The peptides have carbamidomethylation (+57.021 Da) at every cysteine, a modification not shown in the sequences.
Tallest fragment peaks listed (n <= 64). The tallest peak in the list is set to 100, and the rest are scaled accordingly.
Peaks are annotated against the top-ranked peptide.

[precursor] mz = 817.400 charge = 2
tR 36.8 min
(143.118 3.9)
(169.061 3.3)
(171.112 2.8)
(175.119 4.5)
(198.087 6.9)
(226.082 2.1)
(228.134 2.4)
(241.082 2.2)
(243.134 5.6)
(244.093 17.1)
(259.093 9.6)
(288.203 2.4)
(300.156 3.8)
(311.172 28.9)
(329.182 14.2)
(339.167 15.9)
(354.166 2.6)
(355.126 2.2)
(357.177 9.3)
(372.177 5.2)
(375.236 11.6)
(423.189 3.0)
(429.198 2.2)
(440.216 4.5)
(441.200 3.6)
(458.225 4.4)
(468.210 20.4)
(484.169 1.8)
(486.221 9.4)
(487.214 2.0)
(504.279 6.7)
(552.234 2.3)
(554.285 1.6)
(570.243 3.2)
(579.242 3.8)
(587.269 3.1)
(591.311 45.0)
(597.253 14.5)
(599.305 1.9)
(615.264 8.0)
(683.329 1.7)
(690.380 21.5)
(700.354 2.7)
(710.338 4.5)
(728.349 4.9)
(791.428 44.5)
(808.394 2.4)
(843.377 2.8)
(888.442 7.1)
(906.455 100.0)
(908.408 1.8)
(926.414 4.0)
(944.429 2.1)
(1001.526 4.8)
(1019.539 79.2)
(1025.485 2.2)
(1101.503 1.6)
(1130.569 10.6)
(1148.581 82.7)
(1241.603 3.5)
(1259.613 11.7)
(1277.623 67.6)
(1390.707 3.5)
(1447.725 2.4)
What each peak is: 175.119 [y1] | 288.203 [y2] | 375.236 [y3] | 504.279 [y4] | 591.311 [y5] | 690.380 [y6] | 791.428 [y7] | 906.455 [y8] | 1019.539 [y9] | 1148.581 [y10] | 1277.623 [y11] | 1390.707 [y12] | 1447.725 [y13] | 244.093 [b3] | 357.177 [b4] | 486.221 [b5] | 615.264 [b6] | 728.349 [b7] | 843.377 [b8] | 944.429 [b9] | 888.442 [y8-H2O] | 1001.526 [y9-H2O] | 1130.569 [y10-H2O] | 1259.613 [y11-H2O] | 169.061 [b2-H2O] | 226.082 [b3-H2O] | 339.167 [b4-H2O] | 468.210 [b5-H2O] | 597.253 [b6-H2O] | 710.338 [b7-H2O] | 926.414 [b9-H2O] | 1025.485 [b10-H2O] | 329.182 [a4] | 458.225 [a5] | 587.269 [a6] | 700.354 [a7] | 808.394 [p-H2O 2+] | 143.118 [internal GL-CO] | 171.112 [internal GL] | 228.134 [internal GGL] | 241.082 [internal EE-H2O] | 243.134 [internal LE] | 259.093 [internal EE] | 300.156 [internal GLE] | 354.166 [internal LEE-H2O] | 372.177 [internal LEE] | 429.198 [internal GLEE]
Peptide matches:
* EGGLEELDTVSESLR (confidence 0.99)
Elemental formula: C67H112N18O29 | Share of listed intensity explained: 90% | Bonds covered: 13 of 14 | From protein: DNA recombination protein RmuC (rmuC, A0A0D8FXR2)

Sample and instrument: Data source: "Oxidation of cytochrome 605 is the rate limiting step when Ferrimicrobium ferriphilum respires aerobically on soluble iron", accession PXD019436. Sample origin: Ferrimicrobium acidiphilum DSM 19497. Recorded for this sample: strain: DSM 19497; material: cells. Digestion of the proteins employed trypsin. Fragmentation was carried out by HCD, with Orbitrap Fusion as the instrument.